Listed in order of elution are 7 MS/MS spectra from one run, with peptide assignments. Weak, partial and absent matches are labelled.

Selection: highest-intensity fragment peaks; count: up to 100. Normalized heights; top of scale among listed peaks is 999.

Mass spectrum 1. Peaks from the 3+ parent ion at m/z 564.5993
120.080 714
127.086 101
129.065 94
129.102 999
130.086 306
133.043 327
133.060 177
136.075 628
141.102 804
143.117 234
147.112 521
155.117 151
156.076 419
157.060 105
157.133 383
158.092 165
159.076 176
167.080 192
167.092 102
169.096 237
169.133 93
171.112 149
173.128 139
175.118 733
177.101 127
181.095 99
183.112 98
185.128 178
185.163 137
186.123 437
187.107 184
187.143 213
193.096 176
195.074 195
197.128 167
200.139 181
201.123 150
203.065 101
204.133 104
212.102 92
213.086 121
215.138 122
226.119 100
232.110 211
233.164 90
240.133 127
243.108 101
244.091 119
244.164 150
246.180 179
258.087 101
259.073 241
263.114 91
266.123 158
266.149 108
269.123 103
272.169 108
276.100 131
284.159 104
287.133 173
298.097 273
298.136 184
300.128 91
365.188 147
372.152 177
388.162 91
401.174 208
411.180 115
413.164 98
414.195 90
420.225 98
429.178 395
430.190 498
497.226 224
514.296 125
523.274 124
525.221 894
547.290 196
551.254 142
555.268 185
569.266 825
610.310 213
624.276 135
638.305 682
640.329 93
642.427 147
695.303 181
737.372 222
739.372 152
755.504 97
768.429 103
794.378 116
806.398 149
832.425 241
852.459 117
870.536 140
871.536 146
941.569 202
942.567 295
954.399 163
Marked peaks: imm C(cam) at 133.043, y(1) at 133.060, y(2)-H2O at 244.091, b(4)++ at 263.114, b(2) at 298.097, b(3) at 411.180, y(4)-NH3 at 413.164, y(4) at 430.190, a(4) at 497.226, b(4) at 525.221, a(5) at 610.310, y(6) at 624.276, b(5) at 638.305, y(7) at 695.303, b(6) at 737.372, y(8) at 794.378, y(9) at 954.399
Best match: HC(cam)INLVC(cam)VAGHPAEN as its M+1 isotope
Confidence: confident
PTMs: carbamidomethylation on C2 and carbamidomethylation on C7
Share of listed intensity explained: 21%
Protein's organism: Phaeodactylum tricornutum
Order not shown by the fragments: H1-C2, G10-H11, P12-E14

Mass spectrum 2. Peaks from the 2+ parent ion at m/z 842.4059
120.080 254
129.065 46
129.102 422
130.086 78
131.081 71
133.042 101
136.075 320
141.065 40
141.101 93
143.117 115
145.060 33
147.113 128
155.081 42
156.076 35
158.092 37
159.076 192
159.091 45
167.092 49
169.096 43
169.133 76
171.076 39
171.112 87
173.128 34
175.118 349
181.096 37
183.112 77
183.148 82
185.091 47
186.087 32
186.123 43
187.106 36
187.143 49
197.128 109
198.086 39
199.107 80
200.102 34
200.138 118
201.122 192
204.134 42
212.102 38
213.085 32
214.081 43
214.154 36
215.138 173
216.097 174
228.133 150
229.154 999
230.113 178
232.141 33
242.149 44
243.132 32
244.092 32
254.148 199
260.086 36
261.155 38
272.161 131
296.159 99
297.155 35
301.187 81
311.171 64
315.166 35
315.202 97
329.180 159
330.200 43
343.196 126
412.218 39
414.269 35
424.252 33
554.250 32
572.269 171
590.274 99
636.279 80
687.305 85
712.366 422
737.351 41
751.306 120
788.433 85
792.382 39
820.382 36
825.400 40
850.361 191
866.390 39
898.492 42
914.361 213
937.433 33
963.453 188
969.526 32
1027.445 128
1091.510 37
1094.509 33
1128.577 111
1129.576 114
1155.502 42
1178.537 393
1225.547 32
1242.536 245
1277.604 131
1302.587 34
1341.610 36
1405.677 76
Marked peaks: imm Y at 136.075, y(1)-NH3 at 158.092, y(1) at 175.118, a(2) at 187.143, b(2)-H2O at 197.128, internal TGA-H2O at 212.102, b(2) at 215.138, internal GAV at 228.133, internal TGA at 230.113, y(2) at 232.141, b(3)-H2O at 254.148, b(3) at 272.161, internal VSQ-H2O at 297.155, internal SQL-H2O at 311.171, internal VSQ at 315.166, a(4) at 315.202, internal SQL at 329.180, b(4) at 343.196, b(5)-H2O at 424.252, y(5) at 636.279, y(6)-CH4SO at 687.305, y(6) at 751.306, y(7)-CH4SO at 850.361, y(7) at 914.361, y(8)-CH4SO at 963.453, y(8) at 1027.445, y(9)-CH4SO at 1091.510, y(9) at 1155.502, y(10)-CH4SO at 1178.537, y(10) at 1242.536, y(11)-CH4SO at 1277.604, y(11) at 1341.610
Best match: LTGAVSQLYDE(cam)M(ox)AGR
Confidence: leaning

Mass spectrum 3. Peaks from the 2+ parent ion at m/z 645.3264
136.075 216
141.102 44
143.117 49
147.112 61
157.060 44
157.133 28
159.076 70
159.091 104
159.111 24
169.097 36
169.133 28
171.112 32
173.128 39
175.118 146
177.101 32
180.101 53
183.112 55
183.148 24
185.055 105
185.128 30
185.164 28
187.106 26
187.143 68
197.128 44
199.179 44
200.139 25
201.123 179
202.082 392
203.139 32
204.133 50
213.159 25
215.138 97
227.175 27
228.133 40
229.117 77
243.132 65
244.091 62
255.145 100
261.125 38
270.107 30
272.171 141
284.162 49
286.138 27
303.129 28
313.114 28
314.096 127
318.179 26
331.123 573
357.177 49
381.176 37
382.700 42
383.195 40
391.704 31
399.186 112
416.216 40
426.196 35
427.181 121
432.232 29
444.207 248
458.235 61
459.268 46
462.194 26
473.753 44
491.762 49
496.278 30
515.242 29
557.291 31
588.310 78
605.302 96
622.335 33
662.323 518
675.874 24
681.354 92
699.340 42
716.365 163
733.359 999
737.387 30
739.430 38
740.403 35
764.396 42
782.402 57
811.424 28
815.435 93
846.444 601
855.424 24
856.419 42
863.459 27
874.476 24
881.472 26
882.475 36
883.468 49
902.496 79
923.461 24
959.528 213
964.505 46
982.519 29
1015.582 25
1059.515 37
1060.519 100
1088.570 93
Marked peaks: y(1) at 175.118, b(2) at 244.091, a(3) at 303.129, b(3)-H2O at 313.114, b(3)-NH3 at 314.096, b(3) at 331.123, b(4)-H2O at 426.196, b(4)-NH3 at 427.181, b(4) at 444.207, b(5) at 557.291, y(5) at 605.302, y(6) at 733.359, y(7) at 846.444, b(8)-H2O at 855.424, y(8) at 959.528
Best match: QDSLLQSTQNR
Confidence: leaning

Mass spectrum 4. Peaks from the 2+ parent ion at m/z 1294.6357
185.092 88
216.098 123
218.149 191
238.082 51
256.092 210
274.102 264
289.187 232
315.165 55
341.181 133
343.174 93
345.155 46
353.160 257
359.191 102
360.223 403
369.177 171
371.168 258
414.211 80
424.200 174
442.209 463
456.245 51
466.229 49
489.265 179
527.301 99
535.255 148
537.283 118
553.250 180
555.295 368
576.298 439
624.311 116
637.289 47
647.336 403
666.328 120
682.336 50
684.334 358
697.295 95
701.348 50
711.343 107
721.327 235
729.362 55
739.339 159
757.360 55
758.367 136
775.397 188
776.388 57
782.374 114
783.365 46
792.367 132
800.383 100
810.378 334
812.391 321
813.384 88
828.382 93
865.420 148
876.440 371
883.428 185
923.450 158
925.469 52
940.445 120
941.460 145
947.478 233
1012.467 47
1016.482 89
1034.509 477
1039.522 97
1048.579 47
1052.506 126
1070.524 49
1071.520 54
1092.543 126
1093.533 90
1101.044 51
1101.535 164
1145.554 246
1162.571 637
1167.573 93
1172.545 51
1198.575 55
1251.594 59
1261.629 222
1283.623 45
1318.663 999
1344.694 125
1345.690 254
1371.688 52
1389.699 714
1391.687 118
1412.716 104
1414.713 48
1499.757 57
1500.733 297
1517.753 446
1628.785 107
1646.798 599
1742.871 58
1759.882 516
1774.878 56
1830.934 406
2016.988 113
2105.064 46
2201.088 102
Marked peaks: internal PS at 185.092, internal QS at 216.098, y(2) at 218.149, b(3)-H2O at 256.092, b(3) at 274.102, y(3) at 289.187, internal VQS at 315.165, internal SWA at 345.155, internal PSW-H2O at 353.160, y(4) at 360.223, b(4)-H2O at 369.177, internal PSW at 371.168, internal PSWA at 442.209, b(5)-H2O at 466.229, y(5) at 489.265, internal PSWAL at 555.295, y(6) at 576.298, y(7) at 647.336, internal PSWALE at 684.334, b(7)-H2O at 739.339, b(7) at 757.360, y(8)-NH3 at 758.367, y(8) at 775.397, b(8)-H2O at 810.378, b(8) at 828.382, y(9) at 876.440, b(9)-H2O at 923.450, b(9) at 941.460, y(10) at 947.478, y(11) at 1034.509, y(21)++ at 1052.506, b(10) at 1070.524, b(10) isotope at 1071.520, y(22)-NH3++ at 1092.543, y(22)++ at 1101.044, y(12)-NH3 at 1145.554, y(12) at 1162.571, b(11) at 1198.575, b(12)-H2O at 1251.594, y(13) at 1261.629, y(14) at 1318.663, y(15)-H2O at 1371.688, y(15) at 1389.699, y(16)-H2O at 1499.757, y(16)-NH3 at 1500.733, y(16) at 1517.753, y(17)-H2O at 1628.785, y(17) at 1646.798, y(18)-NH3 at 1742.871, y(18) at 1759.882, y(19) at 1830.934, y(20) at 2016.988, y(22) at 2201.088
Best match: EGSLPSWALEQAGVQSATQASEAAAK as its M+1 isotope
Confidence: confident
PTMs: none
Share of listed intensity explained: 72%
Protein's organism: Phaeodactylum tricornutum
Order not shown by the fragments: E1-S3, A25-K26

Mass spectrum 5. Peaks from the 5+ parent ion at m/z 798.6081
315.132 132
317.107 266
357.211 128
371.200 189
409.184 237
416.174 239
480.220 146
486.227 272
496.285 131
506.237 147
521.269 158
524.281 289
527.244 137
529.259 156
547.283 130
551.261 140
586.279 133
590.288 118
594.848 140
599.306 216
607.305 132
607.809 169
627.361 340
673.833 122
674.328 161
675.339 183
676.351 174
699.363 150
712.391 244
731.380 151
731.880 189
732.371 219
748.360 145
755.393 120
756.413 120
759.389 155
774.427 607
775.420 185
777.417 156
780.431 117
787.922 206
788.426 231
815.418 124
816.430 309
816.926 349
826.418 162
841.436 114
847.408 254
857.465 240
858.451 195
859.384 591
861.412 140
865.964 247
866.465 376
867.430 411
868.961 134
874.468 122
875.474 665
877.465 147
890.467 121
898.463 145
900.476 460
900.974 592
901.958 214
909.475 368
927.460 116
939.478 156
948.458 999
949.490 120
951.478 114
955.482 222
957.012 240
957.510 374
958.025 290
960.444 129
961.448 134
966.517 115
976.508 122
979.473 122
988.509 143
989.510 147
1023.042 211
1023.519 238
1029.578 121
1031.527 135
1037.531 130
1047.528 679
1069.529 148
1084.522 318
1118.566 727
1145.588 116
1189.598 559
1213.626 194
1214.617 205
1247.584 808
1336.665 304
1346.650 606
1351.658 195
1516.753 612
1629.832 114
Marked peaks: internal SGGD at 317.107, y(3) at 371.200, y(4) at 486.227, internal WAFT at 506.237, internal PISGGD at 527.244, y(5) at 599.306, b(5) at 627.361, y(11)++ at 673.833, y(11)++ isotope at 674.328, y(6) at 712.391, b(6)-H2O at 756.413, b(6) at 774.427, y(14)++ at 815.418, y(7) at 841.436, b(7)-H2O at 857.465, b(7)-NH3 at 858.451, b(15)++ at 867.430, b(7) at 875.474, y(8) at 955.482, y(18)++ at 979.473, y(9) at 1084.522, y(10) at 1247.584, y(11) at 1346.650, y(13) at 1516.753, y(14) at 1629.832
Best match: KIQWAFTPGDFKEGQPISGGDVIGIVYENELIDSHK as its M+1 isotope
Confidence: fairly confident
PTMs: none
Share of listed intensity explained: 30%
Protein's organism: Phaeodactylum tricornutum
Order not shown by the fragments: K1-A5, P8-Q15, P16-S18, G19-V22, G24-I25, S34-K36

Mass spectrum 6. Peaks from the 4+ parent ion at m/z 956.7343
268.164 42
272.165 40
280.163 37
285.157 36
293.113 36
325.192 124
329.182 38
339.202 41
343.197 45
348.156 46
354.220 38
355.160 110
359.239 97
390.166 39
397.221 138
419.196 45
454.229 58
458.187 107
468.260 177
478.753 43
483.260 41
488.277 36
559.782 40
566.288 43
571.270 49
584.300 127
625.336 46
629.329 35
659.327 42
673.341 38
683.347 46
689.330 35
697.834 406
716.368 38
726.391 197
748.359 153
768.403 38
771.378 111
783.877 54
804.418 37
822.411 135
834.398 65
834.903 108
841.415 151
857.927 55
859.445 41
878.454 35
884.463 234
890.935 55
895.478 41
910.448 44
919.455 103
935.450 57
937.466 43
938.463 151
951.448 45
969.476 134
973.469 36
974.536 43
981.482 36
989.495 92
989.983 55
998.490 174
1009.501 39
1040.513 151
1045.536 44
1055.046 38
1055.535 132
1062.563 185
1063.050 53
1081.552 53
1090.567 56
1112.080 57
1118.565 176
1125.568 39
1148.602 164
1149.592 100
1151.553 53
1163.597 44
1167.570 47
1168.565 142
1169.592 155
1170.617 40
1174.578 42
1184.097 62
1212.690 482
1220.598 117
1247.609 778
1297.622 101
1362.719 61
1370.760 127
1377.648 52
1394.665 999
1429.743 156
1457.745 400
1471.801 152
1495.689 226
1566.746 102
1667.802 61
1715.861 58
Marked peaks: internal YE at 293.113, internal IGTG at 329.182, internal AIGT at 343.197, internal PEQ at 355.160, y(3) at 359.239, internal YEP at 390.166, internal PIW at 397.221, internal PIWA at 468.260, y(4) at 488.277, b(9)++ at 559.782, y(5) at 625.336, y(12)-NH3++ at 689.330, y(12)++ at 697.834, y(6) at 726.391, y(13)++ at 748.359, b(6) at 771.378, y(14)++ at 783.877, b(13)++ at 822.411, y(15)++ at 834.398, y(15)++ isotope at 834.903, y(7) at 841.415, b(14)++ at 857.927, y(24)+++ at 859.445, b(7) at 884.463, y(16)++ at 890.935, y(17)-H2O++ at 910.448, y(17)++ at 919.455, b(8)-NH3 at 938.463, y(8)-H2O at 951.448, y(8) at 969.476, y(19)-H2O++ at 989.495, y(19)-NH3++ at 989.983, y(19)++ at 998.490, y(9) at 1040.513, y(20)++ at 1055.046, y(21)-H2O++ at 1081.552, y(21)++ at 1090.567, b(9) at 1118.565, y(10)-NH3 at 1151.553, y(10) at 1168.565, y(22)-H2O++ at 1174.578, b(10) at 1247.609, y(11) at 1297.622, y(12)-NH3 at 1377.648, y(12) at 1394.665, a(12) at 1429.743, b(12) at 1457.745, y(13) at 1495.689, y(14) at 1566.746, y(15) at 1667.802
Best match: DWDRVVIAYEPIWAIGTGLTATPEQAQDTHEAIR as its M+1 isotope
Confidence: confident
PTMs: none
Share of listed intensity explained: 66%
Protein's organism: Phaeodactylum tricornutum
Order not shown by the fragments: D1-V6, A8-Y9, P11-I12, G16-T17, A32-R34

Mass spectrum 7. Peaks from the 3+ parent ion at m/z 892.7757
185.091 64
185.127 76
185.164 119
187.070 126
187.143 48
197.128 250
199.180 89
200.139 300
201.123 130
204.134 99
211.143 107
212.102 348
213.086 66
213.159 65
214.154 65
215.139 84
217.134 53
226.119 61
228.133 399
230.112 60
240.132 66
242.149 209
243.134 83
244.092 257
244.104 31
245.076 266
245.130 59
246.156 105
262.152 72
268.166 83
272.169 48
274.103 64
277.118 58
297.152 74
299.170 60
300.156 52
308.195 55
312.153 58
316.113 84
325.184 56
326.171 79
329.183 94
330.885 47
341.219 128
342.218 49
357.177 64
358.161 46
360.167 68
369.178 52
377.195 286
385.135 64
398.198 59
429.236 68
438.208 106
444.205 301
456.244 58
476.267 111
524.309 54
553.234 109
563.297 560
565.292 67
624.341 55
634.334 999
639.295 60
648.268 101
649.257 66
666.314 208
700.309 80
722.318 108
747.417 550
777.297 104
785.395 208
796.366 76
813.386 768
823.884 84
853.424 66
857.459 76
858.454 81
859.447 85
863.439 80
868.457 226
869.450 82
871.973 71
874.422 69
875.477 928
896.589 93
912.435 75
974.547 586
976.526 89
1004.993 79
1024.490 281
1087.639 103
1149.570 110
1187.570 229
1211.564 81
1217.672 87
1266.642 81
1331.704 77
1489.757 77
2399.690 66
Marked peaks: internal IA at 185.127, internal LV-CO at 185.164, internal AD at 187.070, internal VQ-CO at 200.139, internal PN at 212.102, internal LV at 213.159, internal QI-CO at 214.154, internal EL-CO at 215.139, internal FP-CO at 217.134, internal VQ at 228.133, internal QI at 242.149, internal EL at 243.134, internal DE at 245.076, internal FP at 245.130, y(2) at 246.156, internal SAD at 274.103, internal ADE at 316.113, internal LVQ at 341.219, internal DEL at 358.161, y(3)-NH3 at 360.167, y(3) at 377.195, b(7)-H2O++ at 398.198, y(8)-H2O++ at 429.236, b(4) at 438.208, y(4) at 476.267, y(5) at 563.297, y(6) at 634.334, b(6) at 666.314, b(13)-NH3++ at 722.318, y(7) at 747.417, a(7) at 785.395, b(7)-NH3 at 796.366, b(7) at 813.386, y(8)-H2O at 857.459, y(8)-NH3 at 858.454, y(8) at 875.477, y(9) at 974.547, b(9) at 1024.490, y(10) at 1087.639, b(10) at 1187.570, y(12) at 1331.704, y(14) at 1489.757
Best match: IGNH(ox)IDFPNYSADELVQIASVMAR
Confidence: leaning

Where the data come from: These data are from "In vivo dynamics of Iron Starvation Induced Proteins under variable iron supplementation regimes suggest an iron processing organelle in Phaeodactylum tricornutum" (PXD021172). The sample under study is from Phaeodactylum tricornutum. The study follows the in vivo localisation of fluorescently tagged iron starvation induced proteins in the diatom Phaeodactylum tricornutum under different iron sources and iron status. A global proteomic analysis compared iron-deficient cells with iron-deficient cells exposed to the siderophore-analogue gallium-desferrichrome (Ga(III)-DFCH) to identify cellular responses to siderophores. Proteins were cut into peptides with trypsin. MS used: Q Exactive Plus.